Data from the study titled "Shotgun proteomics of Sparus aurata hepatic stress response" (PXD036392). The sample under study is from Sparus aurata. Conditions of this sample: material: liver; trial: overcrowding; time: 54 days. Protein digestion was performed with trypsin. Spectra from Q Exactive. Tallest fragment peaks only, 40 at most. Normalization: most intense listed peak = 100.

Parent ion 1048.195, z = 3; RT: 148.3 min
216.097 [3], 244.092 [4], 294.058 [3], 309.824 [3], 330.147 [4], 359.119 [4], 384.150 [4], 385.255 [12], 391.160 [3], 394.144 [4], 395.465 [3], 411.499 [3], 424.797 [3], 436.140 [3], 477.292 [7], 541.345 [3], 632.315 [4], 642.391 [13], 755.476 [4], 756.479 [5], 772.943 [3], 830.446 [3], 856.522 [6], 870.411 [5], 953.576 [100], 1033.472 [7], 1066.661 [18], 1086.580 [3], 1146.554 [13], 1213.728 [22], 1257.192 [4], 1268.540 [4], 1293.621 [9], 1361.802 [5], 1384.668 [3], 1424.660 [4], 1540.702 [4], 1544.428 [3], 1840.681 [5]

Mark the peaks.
{"y3 +PLR": 385.26, "y5 +GV": 541.35, "y6 +T": 642.39, "y7 +I": 755.48, "y8 +T": 856.52, "y9 +P": 953.58, "y9^2": 477.29, "y10 +L": 1066.66, "y11 +F": 1213.73, "b8": 870.41, "b9 +Y": 1033.47, "b10 +I": 1146.55, "b11 +F": 1293.62, "b12 +M": 1424.66, "b4-H2O": 384.15, "int NT": 216.10, "int NE": 244.09, "int DNE": 359.12, "int NEF": 391.16, "int FMD": 394.14}

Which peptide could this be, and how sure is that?
ADNTIFAHYIFMDNEFFLPTITGVPLR (prob. 0.99)